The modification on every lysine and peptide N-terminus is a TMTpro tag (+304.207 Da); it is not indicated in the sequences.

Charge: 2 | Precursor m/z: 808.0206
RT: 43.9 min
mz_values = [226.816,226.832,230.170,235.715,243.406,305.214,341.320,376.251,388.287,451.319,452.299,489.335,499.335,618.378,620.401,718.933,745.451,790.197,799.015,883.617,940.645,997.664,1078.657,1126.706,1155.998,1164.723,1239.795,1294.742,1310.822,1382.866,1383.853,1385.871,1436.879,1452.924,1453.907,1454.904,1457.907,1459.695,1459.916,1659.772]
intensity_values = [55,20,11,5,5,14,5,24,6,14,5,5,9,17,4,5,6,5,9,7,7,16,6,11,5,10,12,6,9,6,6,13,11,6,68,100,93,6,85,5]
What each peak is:
451.319 y1 +K
883.617 y2 +K
940.645 y3 +G
997.664 y4 +G
499.335 y4^2+
1126.706 y5 +E
1239.795 y6 +L
620.401 y6^2+
376.251 b1 +A
489.335 b2 +L
618.378 b3 +E
1164.723 b6 +GGK
799.015 precursor-18^2+
305.214 intact tag
Peptide call: ALEGGKK [99%]
Modifications: only the fixed ones; Elemental formula: C54[13C]21H130N12[15N]6O19; Calculated mass: 1614.0286 Da; Precursor error: -1.2 ppm; Matched intensity: 23%; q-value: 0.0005; Protein match: Large ribosomal subunit assembly factor BipA (typA, Q6MRF0); Protein positions: 119-125; Measured neutral mass: 1614.027 Da; Stretches of unproven order: none

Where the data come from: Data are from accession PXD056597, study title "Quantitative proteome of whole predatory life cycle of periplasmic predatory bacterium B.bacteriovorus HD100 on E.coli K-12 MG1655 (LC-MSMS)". The origin of the sample is Bdellovibrio bacteriovorus HD100. Sample conditions: strain: HD100 and K-12 MG1655; material: cell pellet; genotype: wild type; medium: Ca/HEPES buffer. Enzyme used for proteolysis: trypsin. The measurements were made on Orbitrap Fusion Lumos.